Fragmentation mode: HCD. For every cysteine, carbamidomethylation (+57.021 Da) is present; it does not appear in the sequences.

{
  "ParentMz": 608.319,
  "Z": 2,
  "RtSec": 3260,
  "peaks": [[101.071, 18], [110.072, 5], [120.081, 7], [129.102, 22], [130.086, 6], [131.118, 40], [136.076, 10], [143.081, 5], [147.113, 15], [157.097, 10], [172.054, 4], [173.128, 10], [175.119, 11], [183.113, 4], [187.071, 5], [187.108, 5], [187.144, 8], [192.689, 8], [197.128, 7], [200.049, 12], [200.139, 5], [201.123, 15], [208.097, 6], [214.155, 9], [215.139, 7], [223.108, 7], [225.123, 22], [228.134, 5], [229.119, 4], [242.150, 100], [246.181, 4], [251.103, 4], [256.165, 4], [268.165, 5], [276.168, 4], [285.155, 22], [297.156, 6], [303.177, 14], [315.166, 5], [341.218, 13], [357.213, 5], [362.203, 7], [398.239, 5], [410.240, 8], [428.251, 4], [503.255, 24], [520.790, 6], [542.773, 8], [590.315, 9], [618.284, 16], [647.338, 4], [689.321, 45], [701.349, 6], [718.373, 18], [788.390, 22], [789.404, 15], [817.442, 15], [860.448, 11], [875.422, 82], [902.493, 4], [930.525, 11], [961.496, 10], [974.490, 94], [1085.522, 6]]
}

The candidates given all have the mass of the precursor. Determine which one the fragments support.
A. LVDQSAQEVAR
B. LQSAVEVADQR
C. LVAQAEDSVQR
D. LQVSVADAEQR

The answer is D.

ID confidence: 99%
Peak identities:
mz,ion
242.150,b2
974.490,y9
875.422,y8
689.321,y6
503.255,y4
788.390,y7
225.123,b2-NH3
101.071,imm(Q)
618.284,y5
303.177,y2
341.218,b3
175.119,y1
214.155,a2
410.240,b4-H2O
542.773,y10-H2O(2+)
297.156,int(QVS-H2O)
1085.522,y10-NH3
228.134,int(QV)
187.108,int(VS)
200.139,int(QV-CO)
357.213,int(VSVA)
187.071,int(AD)
315.166,int(QVS)
428.251,b4